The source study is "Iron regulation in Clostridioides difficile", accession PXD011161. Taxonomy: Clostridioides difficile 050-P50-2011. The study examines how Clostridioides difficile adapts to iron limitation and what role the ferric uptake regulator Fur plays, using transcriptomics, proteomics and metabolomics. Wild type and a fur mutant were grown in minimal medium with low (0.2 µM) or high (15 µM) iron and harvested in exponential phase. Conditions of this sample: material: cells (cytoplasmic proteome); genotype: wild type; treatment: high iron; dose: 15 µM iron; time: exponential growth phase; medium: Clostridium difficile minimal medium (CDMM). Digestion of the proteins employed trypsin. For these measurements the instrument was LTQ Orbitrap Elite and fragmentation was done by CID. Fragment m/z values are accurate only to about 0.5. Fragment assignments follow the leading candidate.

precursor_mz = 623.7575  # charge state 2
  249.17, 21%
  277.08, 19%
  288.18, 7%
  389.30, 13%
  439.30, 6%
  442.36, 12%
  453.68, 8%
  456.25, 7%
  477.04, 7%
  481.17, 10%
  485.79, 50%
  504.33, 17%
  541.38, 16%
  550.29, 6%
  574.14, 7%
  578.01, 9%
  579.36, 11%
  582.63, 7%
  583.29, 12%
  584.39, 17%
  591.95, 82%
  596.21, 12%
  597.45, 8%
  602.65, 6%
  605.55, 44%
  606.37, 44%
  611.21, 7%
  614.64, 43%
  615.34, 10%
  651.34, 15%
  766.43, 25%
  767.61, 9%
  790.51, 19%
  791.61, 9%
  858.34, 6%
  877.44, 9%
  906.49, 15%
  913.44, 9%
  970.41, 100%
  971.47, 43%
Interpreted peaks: 288.18: y2, 389.30: y3, 504.33: y4, 651.34: y5, 766.43: y6, 913.44: y7, 970.41: y8, 485.79: y8 2+, 550.29: y9 2+, 277.08: b2, 481.17: b4, 596.21: b5, 858.34: b7, 541.38: y9-H2O 2+, 249.17: a2, 614.64: prec-H2O 2+, 767.61: y6 isotope, 971.47: y8 isotope
Plausible peptides:
1. FEGM(ox)DM(ox)DTLR - 99%
Mods: oxidation on M4 and oxidation on M6
Elemental formula: C50H79N13O20S2
Monoisotopic mass: 1245.5006 Da
Matched intensity: 54%
Bond coverage: 8 of 9
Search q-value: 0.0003
Protein: Alanine--tRNA ligase (alaS, Q18BE7)
Protein's organism: Clostridioides difficile
Order taken from the database: L9-R10